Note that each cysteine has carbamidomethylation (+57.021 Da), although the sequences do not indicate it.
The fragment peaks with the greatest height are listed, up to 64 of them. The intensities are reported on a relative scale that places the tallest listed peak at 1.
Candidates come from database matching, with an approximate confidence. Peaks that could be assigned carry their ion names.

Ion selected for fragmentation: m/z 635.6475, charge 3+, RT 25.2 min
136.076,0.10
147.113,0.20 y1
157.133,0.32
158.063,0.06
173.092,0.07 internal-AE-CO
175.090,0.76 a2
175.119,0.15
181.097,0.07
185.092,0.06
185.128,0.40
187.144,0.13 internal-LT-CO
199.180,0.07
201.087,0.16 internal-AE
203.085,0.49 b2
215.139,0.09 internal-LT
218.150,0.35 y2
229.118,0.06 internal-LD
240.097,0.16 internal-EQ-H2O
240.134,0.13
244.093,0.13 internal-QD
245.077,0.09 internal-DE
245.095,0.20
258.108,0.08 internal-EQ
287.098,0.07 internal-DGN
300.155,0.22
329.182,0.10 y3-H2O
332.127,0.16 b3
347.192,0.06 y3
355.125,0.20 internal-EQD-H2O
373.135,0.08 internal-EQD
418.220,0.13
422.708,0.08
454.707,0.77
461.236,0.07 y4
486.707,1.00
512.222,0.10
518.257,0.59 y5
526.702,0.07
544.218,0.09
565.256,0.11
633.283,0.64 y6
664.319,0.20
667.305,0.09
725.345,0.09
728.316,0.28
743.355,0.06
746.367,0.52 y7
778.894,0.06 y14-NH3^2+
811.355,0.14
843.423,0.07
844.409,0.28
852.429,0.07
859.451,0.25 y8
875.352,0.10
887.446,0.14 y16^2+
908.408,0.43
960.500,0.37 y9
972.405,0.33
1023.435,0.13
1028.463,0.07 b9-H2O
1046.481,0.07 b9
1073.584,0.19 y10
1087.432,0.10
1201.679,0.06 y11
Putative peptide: MAEQDEKLTLLDGNEAK (0.99)
Share of listed intensity explained: 50%; Backbone bonds with an ion: 14 of 16; From protein: Phenylalanine--tRNA ligase beta subunit (pheT, B6EN07); Precursor neutral mass: 1903.921 Da; Order not shown by the fragments: Q4-E6

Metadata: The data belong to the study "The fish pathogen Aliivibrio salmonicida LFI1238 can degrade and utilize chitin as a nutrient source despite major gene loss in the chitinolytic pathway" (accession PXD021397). Source species: Aliivibrio salmonicida LFI1238. Conditions of this sample: strain: LFI1238; medium: minimal medium with 1% beta-chitin as sole carbon source; time: mid-exponential phase. The peptides result from digestion with trypsin. Instrument: Q Exactive (fragmentation by HCD).